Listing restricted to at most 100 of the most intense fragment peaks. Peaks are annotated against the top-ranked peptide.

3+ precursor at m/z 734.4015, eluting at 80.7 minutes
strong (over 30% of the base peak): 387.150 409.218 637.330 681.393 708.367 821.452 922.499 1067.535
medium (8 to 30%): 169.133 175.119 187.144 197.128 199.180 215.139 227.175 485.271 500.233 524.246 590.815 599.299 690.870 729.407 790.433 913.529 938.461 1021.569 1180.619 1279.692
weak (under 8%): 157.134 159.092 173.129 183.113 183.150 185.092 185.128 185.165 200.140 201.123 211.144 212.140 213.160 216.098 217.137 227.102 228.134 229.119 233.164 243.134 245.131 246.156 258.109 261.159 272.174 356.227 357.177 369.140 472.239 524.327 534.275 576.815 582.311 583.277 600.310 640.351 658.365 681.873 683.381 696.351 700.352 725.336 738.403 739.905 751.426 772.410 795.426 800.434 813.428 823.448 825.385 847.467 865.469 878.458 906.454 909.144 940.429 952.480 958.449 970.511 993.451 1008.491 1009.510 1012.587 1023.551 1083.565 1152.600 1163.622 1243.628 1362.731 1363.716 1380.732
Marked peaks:
m/z 175.119: y1 +R
m/z 246.156: y2 +A
m/z 409.218: y3 +Y
m/z 524.246: y4 +D
m/z 637.330: y5 +I
m/z 708.367: y6 +A
m/z 821.452: y7 +L
m/z 922.499: y8 +T
m/z 1021.569: y9 +V
m/z 356.227: b3 +KVQ
m/z 485.271: b4 +E
m/z 681.393: b6 +PV
m/z 865.469: b8 +PS
m/z 1067.535: b10 +SD
m/z 534.275: b10++
m/z 1180.619: b11 +L
m/z 590.815: b11++
m/z 1279.692: b12 +V
m/z 640.351: b12++
m/z 1380.732: b13 +T
m/z 690.870: b13++
m/z 211.144: b2-NH3
m/z 847.467: b8-H2O
m/z 1362.731: b13-H2O
m/z 1363.716: b13-NH3
m/z 681.873: b13-H2O++
m/z 738.403: b14-H2O++
m/z 157.134: internal-LA-CO
m/z 169.133: internal-PV-CO
m/z 173.129: internal-VT-CO
m/z 183.113: internal-VT-H2O
m/z 185.092: internal-PS
m/z 185.128: internal-LA
m/z 185.165: internal-LV-CO
m/z 187.144: internal-TL-CO
m/z 197.128: internal-PV
m/z 200.140: internal-VQ-CO
m/z 201.123: internal-VT
m/z 213.160: internal-LV
m/z 215.139: internal-TL
m/z 227.102: internal-EP
m/z 228.134: internal-VQ
m/z 229.119: internal-DL
m/z 258.109: internal-QE
m/z 357.177: internal-VQE
m/z 387.150: internal-PSSD
m/z 500.233: internal-PSSDL
m/z 599.299: internal-PSSDLV
Possible identities: {"KVQEPVPSSDLVTLAIDYAR": 0.99}
PTMs: none
Elemental formula: C98H161N25O32
Calculated mass: 2200.1739 Da
Precursor mass error: +4.0 ppm
Cleavages seen: 14 of 19
From protein: 26S proteasome non-ATPase regulatory subunit 8 (A0A7M7LMI2)
Residues: 245-264
Species: Nasonia vitripennis
Observed mass: 2200.183 Da
Residues whose order the peaks leave open: K1-Q3, P5-V6, P7-S8, S9-D10

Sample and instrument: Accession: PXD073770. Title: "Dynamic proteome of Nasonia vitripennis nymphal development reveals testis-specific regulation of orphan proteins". The sample comes from Nasonia vitripennis. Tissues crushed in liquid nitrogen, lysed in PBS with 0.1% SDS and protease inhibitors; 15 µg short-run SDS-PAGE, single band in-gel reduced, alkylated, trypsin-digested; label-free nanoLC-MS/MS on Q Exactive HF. Digestion of the proteins employed trypsin. The measurements were made on Q Exactive HF.